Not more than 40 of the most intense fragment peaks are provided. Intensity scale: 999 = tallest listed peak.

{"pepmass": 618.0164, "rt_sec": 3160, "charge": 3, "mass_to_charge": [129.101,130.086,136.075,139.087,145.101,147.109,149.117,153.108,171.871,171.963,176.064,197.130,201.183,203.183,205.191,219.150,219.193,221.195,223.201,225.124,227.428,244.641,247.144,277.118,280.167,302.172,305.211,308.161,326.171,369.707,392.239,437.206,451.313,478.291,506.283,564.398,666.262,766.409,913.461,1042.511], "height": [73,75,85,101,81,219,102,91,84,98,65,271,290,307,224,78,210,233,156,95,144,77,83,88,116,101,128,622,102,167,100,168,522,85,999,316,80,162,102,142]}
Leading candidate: [iTRAQ8plex]-SNPYFEFVLK[iTRAQ8plex], 99%
PTMs: an iTRAQ 8-plex tag on the N-terminus and an iTRAQ 8-plex tag on K10
Chemical formula: C75[13C]14H134N18[15N]2O22
Calculated mass: 1851.0392 Da
Mass error: -6.4 ppm
Bonds covered: 7 of 9
Precursor neutral mass: 1851.027 Da
Peak identities:
136.075 Imm-Y
305.211 intact tag
392.239 b1
451.313 y1
478.291 a2
506.283 b2
564.398 y2
766.409 b4
913.461 b5
1042.511 b6

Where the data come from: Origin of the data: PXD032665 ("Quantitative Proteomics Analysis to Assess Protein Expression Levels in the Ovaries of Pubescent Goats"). Sample: Capra hircus. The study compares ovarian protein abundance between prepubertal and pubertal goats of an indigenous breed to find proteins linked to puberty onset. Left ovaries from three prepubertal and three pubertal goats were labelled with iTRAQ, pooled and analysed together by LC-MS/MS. Digestion enzyme: trypsin. Spectrometer: Q Exactive HF.